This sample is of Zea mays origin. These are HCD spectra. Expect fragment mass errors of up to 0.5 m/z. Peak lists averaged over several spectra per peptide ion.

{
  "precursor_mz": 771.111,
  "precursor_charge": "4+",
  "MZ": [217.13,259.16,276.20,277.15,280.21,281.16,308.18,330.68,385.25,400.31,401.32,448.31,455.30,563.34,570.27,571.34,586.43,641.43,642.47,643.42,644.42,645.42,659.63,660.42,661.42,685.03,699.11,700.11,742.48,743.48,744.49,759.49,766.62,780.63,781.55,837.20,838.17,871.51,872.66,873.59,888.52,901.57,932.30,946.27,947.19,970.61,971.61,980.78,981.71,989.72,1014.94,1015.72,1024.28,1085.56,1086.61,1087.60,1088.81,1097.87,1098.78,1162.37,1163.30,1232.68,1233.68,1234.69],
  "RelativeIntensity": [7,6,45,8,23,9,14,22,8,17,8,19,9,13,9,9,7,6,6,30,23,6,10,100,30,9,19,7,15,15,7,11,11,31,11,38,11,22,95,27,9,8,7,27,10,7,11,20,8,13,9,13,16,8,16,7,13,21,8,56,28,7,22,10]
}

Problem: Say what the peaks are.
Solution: 276.20 (y(2) +TR), 448.31 (y(4) +GD), 563.34 (y(5) +D), 660.42 (y(6) +P), 759.49 (y(7) +V), 888.52 (y(8) +E), 901.57 (b(9)), 699.11 (b(13)(2+)), 780.63 (b(14)(2+) +Y), 837.20 (b(15)(2+) +L), 872.66 (b(16)(2+) +A), 946.27 (b(17)(2+) +F), 989.72 (b(18)(2+) +S), 1097.87 (b(20)(2+) +SE), 1162.37 (b(21)(2+) +E), 259.16 (y(2)-NH3), 742.48 (y(7)-NH3), 871.51 (y(8)-NH3), 1086.61 (y(10)-H2O), 641.43 (b(7)-H2O), 1024.28 (b(19)-H2O(2+)), 330.68 (y(6)(2+) or b(7)(2+)), 661.42 (y(6)+i)

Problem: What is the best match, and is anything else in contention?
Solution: {"RSGASLSIETC[+57.0215]PHYLAFSSEEVPDGDTR": "99%"}

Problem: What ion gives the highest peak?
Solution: m/z 660.42 = y(6); the last 6 residues (PDGDTR), charge 1+.

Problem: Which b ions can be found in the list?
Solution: b9, b13, b14, b15, b16, b17, b18, b20 and b21.

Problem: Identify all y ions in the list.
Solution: y2, y4, y5, y6, y7 and y8.

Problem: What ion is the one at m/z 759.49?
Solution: The ion observed at m/z 759.49 is y(7). It represents the last 7 residues (VPDGDTR), charge 1+.